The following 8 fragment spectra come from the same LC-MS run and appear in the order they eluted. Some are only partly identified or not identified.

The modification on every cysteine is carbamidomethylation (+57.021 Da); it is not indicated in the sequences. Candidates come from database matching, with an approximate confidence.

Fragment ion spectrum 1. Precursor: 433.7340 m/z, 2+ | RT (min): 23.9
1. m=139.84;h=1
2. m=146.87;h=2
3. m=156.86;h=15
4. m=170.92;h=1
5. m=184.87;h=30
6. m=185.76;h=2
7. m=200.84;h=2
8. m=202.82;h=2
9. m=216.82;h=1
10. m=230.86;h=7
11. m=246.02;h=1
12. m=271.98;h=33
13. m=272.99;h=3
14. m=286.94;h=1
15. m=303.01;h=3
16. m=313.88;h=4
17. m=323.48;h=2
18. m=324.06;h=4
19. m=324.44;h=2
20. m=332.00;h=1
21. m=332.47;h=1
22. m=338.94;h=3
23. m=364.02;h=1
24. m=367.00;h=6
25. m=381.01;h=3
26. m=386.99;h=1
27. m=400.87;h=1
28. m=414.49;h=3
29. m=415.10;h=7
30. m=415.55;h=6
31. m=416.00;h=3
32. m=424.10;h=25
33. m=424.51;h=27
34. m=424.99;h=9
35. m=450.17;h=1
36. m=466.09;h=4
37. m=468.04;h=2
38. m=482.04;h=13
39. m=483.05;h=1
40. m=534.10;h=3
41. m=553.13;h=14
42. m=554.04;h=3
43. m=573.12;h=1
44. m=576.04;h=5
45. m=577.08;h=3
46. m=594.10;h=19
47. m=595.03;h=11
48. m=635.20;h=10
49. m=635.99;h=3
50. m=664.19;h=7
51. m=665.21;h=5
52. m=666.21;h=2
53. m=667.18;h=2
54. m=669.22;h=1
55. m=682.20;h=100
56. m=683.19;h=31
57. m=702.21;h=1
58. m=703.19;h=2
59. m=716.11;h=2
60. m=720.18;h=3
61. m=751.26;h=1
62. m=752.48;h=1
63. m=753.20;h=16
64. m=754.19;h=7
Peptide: LAESYGVK
Confidence: 95%
Elemental formula: C39H63N9O13
Monoisotopic mass: 865.4545 Da
Precursor error: -1.3 ppm
Intensity explained: 54%
Marked peaks:
  682.20 y6
  683.19 y6 iso1
  184.87 b2
  424.51 p-H2O++
  753.20 y7
  156.86 a2
  553.13 y5
  664.19 y6-H2O
  754.19 y7 iso1
  466.09 y4
  313.88 b3
  554.04 y5 iso1
  303.01 y3
  720.18 b7
  146.87 y1

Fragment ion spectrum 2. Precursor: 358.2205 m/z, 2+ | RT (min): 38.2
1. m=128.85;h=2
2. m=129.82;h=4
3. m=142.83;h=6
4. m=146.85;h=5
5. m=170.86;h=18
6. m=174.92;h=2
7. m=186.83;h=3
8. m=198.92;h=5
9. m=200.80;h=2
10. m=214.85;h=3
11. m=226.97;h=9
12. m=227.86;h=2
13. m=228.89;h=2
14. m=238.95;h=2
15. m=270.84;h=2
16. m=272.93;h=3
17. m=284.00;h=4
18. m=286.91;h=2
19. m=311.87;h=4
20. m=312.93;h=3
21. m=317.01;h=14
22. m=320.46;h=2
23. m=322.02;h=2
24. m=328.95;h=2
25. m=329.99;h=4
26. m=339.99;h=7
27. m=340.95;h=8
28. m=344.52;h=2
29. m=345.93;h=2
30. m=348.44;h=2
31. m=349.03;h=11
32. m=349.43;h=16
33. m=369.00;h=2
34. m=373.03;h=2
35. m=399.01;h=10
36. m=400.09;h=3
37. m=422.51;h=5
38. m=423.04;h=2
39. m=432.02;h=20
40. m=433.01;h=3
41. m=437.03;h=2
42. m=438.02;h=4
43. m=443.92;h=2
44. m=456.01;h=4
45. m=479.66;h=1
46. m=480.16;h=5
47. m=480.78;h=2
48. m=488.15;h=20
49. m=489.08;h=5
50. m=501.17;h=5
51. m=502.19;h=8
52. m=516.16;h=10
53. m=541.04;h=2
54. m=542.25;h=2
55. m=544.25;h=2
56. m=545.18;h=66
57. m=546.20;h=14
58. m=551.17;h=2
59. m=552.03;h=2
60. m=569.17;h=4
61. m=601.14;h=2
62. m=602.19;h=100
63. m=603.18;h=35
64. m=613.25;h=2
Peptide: LGIDGLK
Confidence: 25%
Other possibilities: LGIDGIK [25%]; IGIDGLK [25%]; IGLDIGK [15%]
Marked peaks (best match):
  602.19 y6
  545.18 y5
  603.18 y6 iso1
  432.02 y4
  170.86 b2
  546.20 y5 iso1
  317.01 y3
  349.03 p-H2O++
  399.01 b4
  142.83 a2
  146.85 y1
  569.17 b6
  456.01 b5
  438.02 b5-H2O
  284.00 b3
  433.01 y4 iso1
  400.09 b4 iso1
  551.17 b6-H2O

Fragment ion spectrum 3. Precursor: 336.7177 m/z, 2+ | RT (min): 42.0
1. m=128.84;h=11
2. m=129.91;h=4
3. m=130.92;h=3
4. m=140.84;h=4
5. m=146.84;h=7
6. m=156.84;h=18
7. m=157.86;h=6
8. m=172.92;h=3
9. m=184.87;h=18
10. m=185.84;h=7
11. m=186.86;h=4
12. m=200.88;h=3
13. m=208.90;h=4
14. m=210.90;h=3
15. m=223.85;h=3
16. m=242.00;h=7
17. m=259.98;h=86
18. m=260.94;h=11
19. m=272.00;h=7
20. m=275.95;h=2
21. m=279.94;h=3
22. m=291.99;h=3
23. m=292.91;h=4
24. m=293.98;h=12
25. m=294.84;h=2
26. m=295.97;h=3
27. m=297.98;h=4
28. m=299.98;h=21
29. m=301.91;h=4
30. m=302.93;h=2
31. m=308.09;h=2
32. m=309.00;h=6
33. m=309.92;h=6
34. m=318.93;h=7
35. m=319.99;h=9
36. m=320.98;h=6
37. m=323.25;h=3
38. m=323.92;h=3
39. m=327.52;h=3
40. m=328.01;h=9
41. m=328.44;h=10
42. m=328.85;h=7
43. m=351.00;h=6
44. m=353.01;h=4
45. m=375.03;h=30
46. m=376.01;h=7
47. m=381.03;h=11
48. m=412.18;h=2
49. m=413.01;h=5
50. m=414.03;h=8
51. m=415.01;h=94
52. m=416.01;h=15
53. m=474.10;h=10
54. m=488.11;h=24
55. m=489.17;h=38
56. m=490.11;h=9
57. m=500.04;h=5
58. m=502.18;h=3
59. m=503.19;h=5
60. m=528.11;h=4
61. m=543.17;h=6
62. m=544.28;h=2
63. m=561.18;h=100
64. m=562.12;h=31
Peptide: no reliable match

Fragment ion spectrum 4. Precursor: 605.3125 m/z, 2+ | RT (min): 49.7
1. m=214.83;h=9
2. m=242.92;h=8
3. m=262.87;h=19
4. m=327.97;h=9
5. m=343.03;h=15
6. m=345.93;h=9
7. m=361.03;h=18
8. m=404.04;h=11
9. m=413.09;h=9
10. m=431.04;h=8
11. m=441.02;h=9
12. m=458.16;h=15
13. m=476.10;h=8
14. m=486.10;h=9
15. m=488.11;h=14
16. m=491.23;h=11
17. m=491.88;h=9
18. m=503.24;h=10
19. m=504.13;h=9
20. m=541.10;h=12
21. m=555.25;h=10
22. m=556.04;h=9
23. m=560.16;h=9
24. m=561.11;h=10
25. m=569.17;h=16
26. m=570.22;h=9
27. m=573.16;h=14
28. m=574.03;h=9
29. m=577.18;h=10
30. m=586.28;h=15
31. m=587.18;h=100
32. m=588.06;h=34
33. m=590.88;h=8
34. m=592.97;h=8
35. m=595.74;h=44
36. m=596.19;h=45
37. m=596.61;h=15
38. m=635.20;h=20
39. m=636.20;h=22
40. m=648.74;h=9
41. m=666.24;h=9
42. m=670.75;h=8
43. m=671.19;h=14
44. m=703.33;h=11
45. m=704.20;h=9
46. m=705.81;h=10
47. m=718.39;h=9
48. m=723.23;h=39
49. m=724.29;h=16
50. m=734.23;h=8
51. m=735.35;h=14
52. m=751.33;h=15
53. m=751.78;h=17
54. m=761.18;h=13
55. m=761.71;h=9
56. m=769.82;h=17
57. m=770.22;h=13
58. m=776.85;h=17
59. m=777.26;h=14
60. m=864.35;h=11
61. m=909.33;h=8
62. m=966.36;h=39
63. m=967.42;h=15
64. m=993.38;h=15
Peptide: no peptide assigned

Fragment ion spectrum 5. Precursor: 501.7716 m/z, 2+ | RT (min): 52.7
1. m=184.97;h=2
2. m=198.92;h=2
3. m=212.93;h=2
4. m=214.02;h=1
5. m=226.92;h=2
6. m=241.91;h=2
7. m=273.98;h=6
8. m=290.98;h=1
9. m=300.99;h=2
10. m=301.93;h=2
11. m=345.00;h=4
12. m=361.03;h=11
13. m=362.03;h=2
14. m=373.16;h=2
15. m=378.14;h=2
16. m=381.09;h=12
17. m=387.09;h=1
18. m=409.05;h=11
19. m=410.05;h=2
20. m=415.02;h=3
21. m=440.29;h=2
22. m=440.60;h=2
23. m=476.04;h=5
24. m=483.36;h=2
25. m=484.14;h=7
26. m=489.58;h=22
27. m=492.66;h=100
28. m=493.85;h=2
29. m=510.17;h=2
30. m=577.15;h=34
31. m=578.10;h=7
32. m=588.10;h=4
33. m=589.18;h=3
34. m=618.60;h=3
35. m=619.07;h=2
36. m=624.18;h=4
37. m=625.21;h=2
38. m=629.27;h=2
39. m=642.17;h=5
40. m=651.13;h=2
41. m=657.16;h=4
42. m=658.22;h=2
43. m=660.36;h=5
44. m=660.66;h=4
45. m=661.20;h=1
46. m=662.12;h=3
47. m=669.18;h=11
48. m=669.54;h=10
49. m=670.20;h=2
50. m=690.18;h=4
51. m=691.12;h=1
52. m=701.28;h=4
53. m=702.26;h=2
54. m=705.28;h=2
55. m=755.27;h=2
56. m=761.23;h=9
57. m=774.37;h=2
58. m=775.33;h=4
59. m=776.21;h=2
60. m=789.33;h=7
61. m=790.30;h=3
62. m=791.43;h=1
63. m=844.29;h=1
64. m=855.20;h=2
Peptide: QIAITDWR
Confidence: 60%
Marked peaks:
  492.66 p-H2O++
  577.15 y4
  381.09 y6++
  409.05 b4-NH3
  361.03 y2
  761.23 y6
  578.10 y4 iso1
  476.04 y3
  642.17 b6
  624.18 b6-H2O
  690.18 y5
  241.91 b2
  510.17 b5-NH3
  410.05 b4-NH3 iso1
  362.03 y2 iso1
  691.12 y5 iso1

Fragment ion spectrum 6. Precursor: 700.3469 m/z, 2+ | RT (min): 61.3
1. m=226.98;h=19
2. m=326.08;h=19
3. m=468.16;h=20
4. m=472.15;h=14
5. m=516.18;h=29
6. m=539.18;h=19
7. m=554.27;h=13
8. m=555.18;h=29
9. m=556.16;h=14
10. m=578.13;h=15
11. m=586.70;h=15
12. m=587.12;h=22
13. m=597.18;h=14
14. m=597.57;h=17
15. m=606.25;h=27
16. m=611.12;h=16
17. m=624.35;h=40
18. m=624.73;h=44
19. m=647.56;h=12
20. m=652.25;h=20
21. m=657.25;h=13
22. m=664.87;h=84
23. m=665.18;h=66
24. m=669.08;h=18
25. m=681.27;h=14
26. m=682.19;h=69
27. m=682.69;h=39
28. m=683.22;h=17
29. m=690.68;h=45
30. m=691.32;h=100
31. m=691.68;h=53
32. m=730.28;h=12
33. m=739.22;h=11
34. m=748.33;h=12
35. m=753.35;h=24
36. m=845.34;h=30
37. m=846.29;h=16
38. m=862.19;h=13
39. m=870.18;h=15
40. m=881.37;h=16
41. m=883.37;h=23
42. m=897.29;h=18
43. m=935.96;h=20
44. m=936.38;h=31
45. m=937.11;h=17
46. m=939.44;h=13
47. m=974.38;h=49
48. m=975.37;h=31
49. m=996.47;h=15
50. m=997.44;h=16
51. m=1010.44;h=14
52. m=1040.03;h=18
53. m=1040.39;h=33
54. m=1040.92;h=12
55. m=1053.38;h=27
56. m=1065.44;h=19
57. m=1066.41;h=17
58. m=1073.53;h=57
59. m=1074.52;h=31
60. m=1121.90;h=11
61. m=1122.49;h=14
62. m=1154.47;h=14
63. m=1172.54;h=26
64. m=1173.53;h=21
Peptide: STGTGGWTIASFSK
Confidence: 98%
Elemental formula: C62H94N16O21
Monoisotopic mass: 1398.6779 Da
Precursor error: +0.9 ppm
Intensity explained: 17%
Marked peaks:
  691.32 p-H2O++
  1053.38 y10
  753.35 y7
  468.16 y4
  652.25 y6
  539.18 y5
  996.47 y9
  1154.47 y11
  939.44 y8
  730.28 b8-H2O
  748.33 b8

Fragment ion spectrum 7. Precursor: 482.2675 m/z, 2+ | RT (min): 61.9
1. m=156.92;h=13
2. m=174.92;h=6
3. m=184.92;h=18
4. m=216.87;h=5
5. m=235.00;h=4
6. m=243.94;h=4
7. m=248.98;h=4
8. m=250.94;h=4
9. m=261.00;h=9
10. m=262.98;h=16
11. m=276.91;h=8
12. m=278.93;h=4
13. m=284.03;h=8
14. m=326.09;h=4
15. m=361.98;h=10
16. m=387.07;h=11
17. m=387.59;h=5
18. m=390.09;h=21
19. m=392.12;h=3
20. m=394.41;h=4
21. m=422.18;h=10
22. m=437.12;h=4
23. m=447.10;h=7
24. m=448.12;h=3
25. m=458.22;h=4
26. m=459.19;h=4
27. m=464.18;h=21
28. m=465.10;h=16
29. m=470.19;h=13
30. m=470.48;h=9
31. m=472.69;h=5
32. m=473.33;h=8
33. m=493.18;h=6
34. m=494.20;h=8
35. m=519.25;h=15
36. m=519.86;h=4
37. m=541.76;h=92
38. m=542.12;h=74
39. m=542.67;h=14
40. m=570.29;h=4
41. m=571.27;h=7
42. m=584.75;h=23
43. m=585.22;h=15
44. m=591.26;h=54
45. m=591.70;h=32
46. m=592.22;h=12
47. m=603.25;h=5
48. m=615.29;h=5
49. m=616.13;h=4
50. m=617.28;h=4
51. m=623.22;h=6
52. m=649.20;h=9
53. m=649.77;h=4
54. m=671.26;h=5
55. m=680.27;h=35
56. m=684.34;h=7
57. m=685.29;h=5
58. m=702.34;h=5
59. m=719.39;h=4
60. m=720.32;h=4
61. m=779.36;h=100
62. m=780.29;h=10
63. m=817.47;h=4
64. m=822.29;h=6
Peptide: AIVWFAEK
Confidence: 90%
Elemental formula: C48H70N10O11
Monoisotopic mass: 962.5226 Da
Precursor error: -2.2 ppm
Intensity explained: 26%
Marked peaks:
  779.36 y6
  680.27 y5
  390.09 y6++
  184.92 b2
  470.19 b4
  780.29 y6 iso1
  284.03 b3
  494.20 y4
  617.28 b5
  817.47 b7

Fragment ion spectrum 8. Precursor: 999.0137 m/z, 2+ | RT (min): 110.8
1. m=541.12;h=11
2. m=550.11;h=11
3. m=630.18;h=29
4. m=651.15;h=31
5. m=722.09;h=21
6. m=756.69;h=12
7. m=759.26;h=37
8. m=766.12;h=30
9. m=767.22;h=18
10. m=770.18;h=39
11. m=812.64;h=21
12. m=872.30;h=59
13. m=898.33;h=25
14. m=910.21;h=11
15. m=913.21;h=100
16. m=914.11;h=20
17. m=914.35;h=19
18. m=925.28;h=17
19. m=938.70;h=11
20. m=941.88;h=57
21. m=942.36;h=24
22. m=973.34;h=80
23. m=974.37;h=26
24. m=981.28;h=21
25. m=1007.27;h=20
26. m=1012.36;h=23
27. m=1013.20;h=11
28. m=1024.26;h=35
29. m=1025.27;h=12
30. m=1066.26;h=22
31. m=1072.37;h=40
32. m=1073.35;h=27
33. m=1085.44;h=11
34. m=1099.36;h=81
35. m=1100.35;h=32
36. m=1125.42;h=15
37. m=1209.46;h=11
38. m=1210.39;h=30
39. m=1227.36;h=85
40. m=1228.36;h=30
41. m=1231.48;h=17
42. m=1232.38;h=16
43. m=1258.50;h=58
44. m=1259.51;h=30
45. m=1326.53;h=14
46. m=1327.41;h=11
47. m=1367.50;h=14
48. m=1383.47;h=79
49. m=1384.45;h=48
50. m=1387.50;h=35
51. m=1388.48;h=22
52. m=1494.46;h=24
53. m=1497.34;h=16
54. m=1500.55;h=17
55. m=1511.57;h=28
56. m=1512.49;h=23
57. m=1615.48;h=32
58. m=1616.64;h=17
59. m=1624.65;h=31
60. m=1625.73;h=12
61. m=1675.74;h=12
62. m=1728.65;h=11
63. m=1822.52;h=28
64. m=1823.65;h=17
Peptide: MAAVLQGVQSVFDTDLFR
Confidence: 99%
Elemental formula: C89H141N23O27S
Monoisotopic mass: 1996.0088 Da
Precursor error: +2.0 ppm
Intensity explained: 49%
Marked peaks:
  913.21 y7
  1227.36 y10
  1099.36 y9
  1383.47 y12
  1384.45 y12 iso1
  770.18 b8
  1100.35 y9 iso1
  651.15 y5
  1624.65 y14
  766.12 y6
  1210.39 y10-NH3
  1228.36 y10 iso1
  1511.57 y13
  898.33 b9
  1512.49 y13 iso1
  1012.36 y8
  812.64 y14++
  914.11 y7 iso1
  767.22 y6 iso1
  1231.48 b12
  1232.38 b12 iso1
  1326.53 y11
  1675.74 b16
  756.69 y13++
  1625.73 y14 iso1
  550.11 y4
  1327.41 y11 iso1
  1013.20 y8 iso1
  1209.46 y10-H2O

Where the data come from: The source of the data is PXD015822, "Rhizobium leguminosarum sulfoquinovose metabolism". The sample was taken from Rhizobium cf. leguminosarum. The sample: material: whole cell lysate; treatment: sulfoquinovose. The proteins underwent trypsin digestion. For these measurements the instrument was LTQ Orbitrap Elite and fragmentation was done by CID. Fragments were measured at unit resolution, so match them within 0.5 m/z.